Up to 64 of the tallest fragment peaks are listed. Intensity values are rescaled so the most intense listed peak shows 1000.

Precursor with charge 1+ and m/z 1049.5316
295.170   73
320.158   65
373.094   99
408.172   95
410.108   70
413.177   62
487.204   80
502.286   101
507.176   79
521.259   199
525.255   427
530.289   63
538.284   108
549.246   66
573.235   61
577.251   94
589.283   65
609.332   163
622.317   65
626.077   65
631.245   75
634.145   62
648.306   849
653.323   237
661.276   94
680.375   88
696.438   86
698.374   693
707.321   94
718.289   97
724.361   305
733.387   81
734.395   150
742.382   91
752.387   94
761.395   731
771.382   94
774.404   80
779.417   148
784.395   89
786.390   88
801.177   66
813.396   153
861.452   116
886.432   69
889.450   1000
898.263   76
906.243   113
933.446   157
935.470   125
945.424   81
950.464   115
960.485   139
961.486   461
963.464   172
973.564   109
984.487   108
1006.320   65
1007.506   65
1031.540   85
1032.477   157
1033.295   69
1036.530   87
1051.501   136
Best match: VHDPAGALQAA (almost certain, 99%)
Calculated monoisotopic mass: 1048.5302 Da | Mass error: -5.6 ppm | Matched intensity: 41% | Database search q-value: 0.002 | Source protein: Tapasin (TAPBP, O15533) | Organism: Homo sapiens | Neutral mass: 1048.524 Da
Labelled peaks: 530.289: y6, 648.306: b7, 698.374: y8, 733.387: a8, 761.395: b8, 813.396: y9, 861.452: a9, 889.450: b9, 933.446: y10-NH3, 950.464: y10, 960.485: b10, 1031.540: precursor-H2O

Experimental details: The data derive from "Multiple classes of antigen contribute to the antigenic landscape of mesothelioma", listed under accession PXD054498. The sample comes from Homo sapiens. Sample conditions: material: pleural effusion cells; clinical group: epithelioid malignant pleural mesothelioma; extract: HLA class I peptides (W6/32 immunoprecipitation). Which protease was used? None; the peptides were measured undigested. Instrument used: Bruker Daltonics timsTOF series.